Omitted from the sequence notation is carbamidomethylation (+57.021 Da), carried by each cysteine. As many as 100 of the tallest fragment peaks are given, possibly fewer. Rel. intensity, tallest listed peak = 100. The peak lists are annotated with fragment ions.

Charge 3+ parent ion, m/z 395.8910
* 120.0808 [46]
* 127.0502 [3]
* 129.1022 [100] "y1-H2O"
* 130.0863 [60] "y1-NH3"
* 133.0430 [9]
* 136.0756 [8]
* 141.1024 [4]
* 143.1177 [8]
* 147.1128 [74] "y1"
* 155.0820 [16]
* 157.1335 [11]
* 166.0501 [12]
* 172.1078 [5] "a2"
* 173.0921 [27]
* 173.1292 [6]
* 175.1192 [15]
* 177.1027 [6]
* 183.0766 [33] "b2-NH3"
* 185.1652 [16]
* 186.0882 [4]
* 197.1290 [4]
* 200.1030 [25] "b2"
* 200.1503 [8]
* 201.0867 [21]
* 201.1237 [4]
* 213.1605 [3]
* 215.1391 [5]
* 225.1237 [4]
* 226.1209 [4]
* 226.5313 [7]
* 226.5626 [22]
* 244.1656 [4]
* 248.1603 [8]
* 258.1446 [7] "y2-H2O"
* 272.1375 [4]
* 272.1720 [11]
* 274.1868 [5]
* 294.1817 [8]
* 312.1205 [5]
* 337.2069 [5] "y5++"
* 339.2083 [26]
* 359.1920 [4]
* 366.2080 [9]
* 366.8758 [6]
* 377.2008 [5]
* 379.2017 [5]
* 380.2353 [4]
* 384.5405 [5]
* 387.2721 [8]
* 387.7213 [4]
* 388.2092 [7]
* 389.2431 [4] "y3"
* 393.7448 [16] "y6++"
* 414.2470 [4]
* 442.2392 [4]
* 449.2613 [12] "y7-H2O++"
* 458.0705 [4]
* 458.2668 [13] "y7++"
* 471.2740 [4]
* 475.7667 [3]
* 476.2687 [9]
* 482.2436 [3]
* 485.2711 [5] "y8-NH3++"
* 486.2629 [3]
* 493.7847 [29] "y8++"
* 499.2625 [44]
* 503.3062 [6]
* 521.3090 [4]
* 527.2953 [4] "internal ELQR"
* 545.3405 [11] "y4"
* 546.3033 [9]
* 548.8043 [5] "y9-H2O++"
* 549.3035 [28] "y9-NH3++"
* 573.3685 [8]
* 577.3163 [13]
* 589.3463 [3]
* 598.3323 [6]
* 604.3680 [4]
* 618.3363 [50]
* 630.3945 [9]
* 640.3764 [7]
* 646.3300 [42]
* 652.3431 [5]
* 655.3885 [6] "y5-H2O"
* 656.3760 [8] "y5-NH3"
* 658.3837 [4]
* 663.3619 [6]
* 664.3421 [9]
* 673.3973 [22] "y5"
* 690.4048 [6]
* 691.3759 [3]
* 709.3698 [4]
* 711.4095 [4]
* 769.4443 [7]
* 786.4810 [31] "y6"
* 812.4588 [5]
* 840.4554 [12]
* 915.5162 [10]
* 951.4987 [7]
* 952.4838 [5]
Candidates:
  AQAELQRLEK (prob. 99%)
Mods: none | Elemental formula: C50H88N16O17 | Calculated monoisotopic mass: 1184.6513 Da | Bond coverage: 7 of 9 | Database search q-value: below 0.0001 | From protein: Lon protease (lon, H9UA14) | Residues: 296-305 | Taxon: Fervidobacterium pennivorans | Measured neutral mass: 1184.651 Da | Stretches of unproven order: A1-Q2, L8-E9
Apparently also in the isolation window: DRGLGFK/2 at m/z 396.72, with 272.14 is b2 | 294.18 is y2 | 442.24 is b4 | 499.26 is b5 | 521.31 is y5 | 646.33 is b6

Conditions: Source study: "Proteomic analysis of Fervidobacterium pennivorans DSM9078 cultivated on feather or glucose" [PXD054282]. The sample analysed here came from Fervidobacterium pennivorans DSM 9078. Sample details: strain: DSM 9078; genome: CP003260. Enzymatic digestion was performed using trypsin. Which instrument? Orbitrap Exploris 480.